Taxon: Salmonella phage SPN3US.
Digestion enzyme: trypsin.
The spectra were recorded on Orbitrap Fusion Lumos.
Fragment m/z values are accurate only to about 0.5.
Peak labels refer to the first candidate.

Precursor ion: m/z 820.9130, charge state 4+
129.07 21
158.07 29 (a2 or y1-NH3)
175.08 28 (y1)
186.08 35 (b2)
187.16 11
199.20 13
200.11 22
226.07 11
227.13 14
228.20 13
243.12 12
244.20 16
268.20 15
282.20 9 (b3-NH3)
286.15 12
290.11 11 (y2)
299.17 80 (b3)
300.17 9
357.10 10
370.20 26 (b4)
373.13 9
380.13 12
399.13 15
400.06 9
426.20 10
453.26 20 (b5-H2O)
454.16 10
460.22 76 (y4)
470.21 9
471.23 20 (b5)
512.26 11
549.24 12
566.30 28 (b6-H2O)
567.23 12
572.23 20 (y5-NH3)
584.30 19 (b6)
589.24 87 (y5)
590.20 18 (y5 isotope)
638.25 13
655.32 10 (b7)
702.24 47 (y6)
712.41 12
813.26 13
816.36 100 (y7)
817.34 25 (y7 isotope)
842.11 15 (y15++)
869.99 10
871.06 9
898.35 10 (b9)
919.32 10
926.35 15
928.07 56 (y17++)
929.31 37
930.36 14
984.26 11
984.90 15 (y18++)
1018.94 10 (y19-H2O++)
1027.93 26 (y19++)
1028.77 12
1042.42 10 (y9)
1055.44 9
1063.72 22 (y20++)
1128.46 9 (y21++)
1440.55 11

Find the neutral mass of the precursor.
3279.623 Da = 4 × (m/z − 1.00728).

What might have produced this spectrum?
1) NALATLAQDQEASLGDNKPADDLLNLEGLDR	99%

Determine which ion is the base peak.
Assignment for m/z 816.36: y7, i.e. the last 7 residues (NLEGLDR), charge 1+.

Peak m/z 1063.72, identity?
Identity of m/z 1063.72: y20++ - the last 20 residues (ASLGDNKPADDLLNLEGLDR), charge 2+.

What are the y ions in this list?
y1, y2, y4, y5, y6, y7, y9, y15, y17, y18, y19, y20 and y21.

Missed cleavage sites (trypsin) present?
None present.